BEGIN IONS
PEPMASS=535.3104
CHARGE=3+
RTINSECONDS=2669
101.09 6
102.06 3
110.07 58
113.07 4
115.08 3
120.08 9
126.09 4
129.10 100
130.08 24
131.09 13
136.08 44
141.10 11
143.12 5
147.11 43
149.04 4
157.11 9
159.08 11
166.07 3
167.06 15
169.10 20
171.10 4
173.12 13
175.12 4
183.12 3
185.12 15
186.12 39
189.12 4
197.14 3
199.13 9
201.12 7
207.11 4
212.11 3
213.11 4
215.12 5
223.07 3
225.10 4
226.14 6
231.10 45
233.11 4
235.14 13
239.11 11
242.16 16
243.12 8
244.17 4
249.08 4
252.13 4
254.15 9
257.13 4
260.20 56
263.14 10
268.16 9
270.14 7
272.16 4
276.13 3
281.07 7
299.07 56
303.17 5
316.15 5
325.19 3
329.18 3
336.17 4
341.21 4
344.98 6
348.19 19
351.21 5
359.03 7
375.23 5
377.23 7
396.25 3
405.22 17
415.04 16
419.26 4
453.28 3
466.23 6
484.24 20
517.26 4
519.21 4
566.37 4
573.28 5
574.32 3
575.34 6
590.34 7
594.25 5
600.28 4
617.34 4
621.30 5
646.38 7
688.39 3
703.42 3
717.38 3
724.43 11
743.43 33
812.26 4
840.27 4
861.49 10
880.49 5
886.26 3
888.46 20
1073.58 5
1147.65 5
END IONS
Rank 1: ASLGKPAVHPATVDLK (confidence 0.99)
Chemical formula: C72H122N20O21
Calculated mass: 1602.9093 Da
Bond coverage: 11 of 15
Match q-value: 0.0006
Neutral mass: 1602.909 Da
Order not fixed by the main ion series: A1-S2, P6-V8, T12-V13
Explained peaks: 129.10 = y1-H2O, 110.07 = H immonium, 260.20 = y2, 147.11 = y1, 743.43 = y7, 130.08 = y1-NH3, 484.24 = internal-PATVD, 405.22 = internal-PAVH, 724.43 = b8, 159.08 = b2, 861.49 = b9, 254.15 = b3-H2O, 268.16 = internal-PAV, 270.14 = internal-PAT, 646.38 = y6, 575.34 = y5, 880.49 = y8, 375.23 = y3, 1147.65 = y11, 252.13 = internal-PAT-H2O, 272.16 = b3, 329.18 = b4, 574.32 = y11^2+

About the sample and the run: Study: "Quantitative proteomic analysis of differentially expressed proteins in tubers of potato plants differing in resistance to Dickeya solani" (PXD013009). Taxonomy: Solanum tuberosum. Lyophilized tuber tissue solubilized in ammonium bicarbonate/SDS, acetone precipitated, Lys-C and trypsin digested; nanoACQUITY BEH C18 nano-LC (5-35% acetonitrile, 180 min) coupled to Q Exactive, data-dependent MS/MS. Recorded for this sample: material: tuber tissue. Enzyme used for proteolysis: trypsin. Instrument | Q Exactive.